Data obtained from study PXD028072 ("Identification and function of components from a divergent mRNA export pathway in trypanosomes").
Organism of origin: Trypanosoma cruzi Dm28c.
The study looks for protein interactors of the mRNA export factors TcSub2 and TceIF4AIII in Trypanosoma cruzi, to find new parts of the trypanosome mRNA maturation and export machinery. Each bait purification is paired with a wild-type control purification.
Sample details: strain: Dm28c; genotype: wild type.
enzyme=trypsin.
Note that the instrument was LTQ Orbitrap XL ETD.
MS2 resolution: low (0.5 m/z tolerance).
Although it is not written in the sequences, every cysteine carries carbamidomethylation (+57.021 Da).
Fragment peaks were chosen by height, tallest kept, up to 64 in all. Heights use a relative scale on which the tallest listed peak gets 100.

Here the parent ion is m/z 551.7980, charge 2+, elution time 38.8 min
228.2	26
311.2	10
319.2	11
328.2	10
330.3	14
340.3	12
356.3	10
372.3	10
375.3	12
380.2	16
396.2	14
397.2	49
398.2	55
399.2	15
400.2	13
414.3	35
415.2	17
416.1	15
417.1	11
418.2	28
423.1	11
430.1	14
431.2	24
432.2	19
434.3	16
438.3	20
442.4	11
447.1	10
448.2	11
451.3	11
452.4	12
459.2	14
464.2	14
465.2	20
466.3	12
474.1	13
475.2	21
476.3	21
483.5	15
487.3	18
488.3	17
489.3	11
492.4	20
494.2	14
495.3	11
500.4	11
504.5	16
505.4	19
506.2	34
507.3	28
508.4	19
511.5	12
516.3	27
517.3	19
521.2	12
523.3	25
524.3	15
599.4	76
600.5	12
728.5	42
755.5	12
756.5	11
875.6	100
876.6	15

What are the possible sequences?
1. LNFEANPVAK	near certain, 98%

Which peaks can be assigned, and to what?
228.2 -> b2, 375.3 -> b3, 414.3 -> y4, 438.3 -> y8++, 487.3 -> b4-NH3, 504.5 -> b4, 599.4 -> y6, 600.5 -> y6 iso1, 728.5 -> y7, 875.6 -> y8, 876.6 -> y8 iso1

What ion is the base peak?
The peak at m/z 875.6 is y8: the last 8 residues (FEANPVAK), charge 1+.